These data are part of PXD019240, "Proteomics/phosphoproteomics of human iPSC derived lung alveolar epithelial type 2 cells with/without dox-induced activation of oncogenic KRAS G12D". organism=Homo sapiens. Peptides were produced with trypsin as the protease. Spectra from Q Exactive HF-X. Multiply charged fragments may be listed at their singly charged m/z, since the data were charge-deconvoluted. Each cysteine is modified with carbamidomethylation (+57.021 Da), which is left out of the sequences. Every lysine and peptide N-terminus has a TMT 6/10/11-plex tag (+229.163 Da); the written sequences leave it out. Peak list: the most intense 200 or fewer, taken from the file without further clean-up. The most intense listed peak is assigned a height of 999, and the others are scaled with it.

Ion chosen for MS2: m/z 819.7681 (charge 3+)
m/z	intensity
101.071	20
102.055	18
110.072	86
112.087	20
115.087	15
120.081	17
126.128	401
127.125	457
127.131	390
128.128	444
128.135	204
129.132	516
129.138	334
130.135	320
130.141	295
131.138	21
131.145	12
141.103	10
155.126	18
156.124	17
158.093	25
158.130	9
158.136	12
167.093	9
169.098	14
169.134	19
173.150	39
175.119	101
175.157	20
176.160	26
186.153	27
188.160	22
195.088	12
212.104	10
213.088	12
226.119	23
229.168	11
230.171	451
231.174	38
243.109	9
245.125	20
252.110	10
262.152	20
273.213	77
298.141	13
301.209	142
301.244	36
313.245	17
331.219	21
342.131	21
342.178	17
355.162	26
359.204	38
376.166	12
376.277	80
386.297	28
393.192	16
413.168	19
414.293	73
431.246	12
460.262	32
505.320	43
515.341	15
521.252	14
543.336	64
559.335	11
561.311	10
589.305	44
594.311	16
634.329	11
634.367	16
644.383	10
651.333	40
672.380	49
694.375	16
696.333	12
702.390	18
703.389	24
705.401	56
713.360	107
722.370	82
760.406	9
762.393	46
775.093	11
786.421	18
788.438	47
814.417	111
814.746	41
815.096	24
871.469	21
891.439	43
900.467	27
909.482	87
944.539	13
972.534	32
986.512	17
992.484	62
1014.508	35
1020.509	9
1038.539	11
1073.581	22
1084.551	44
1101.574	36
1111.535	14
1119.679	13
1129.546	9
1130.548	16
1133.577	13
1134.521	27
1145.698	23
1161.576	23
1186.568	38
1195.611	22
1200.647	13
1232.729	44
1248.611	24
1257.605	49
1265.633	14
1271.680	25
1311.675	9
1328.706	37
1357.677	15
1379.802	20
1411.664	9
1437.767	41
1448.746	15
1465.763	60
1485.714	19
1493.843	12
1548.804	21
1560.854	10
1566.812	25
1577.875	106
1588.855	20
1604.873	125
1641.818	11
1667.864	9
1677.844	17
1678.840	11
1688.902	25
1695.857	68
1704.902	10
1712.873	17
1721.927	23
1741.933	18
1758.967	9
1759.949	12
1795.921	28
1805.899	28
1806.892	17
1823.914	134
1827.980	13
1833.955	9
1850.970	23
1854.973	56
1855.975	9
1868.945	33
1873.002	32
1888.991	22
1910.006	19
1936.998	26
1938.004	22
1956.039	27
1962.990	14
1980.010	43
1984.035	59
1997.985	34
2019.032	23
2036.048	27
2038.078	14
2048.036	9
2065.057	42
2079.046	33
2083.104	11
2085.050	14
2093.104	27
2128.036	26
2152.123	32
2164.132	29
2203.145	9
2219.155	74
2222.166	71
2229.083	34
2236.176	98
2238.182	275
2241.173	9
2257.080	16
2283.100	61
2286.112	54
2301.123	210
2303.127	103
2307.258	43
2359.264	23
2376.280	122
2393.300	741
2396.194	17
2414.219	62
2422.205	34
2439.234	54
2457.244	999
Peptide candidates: {"AIEENNNFSKM(+15.99)AEEK": "45%", "ALEENNNFSKM(+15.99)AEEK": "45%"}
I/L variants: identical fragment masses.
Measured neutral mass: 2456.282 Da
Labelled peaks (first sequence):
- 102.055: imm E
- 120.081: imm F
- 126.128: reporter ion
- 127.125: reporter ion
- 127.131: reporter ion
- 128.128: reporter ion
- 128.135: reporter ion
- 129.132: reporter ion
- 129.138: reporter ion
- 130.135: reporter ion
- 130.141: reporter ion
- 131.138: reporter ion
- 131.145: reporter ion
- 230.171: intact tag
- 231.174: intact tag isotope
- 273.213: a1
- 301.209: b1
- 376.277: y1
- 386.297: a2
- 414.293: b2
- 505.320: y2
- 515.341: a3
- 543.336: b3
- 634.367: y3
- 644.383: a4
- 672.380: b4
- 705.401: y4
- 786.421: b5
- 788.438: y5-CH4SO
- 900.467: b6
- 986.512: a7
- 1014.508: b7
- 1133.577: a8
- 1145.698: y6-CH4SO
- 1161.576: b8
- 1232.729: y7-CH4SO
- 1248.611: b9
- 1379.802: y8-CH4SO
- 1493.843: y9-CH4SO
- 1588.855: b10-NH3
- 1688.902: b11-CH4SO
- 1721.927: y11-CH4SO
- 1759.949: b12-CH4SO
- 1850.970: y12-CH4SO
- 1888.991: b13-CH4SO
- 1980.010: y13-CH4SO
- 2093.104: y14-CH4SO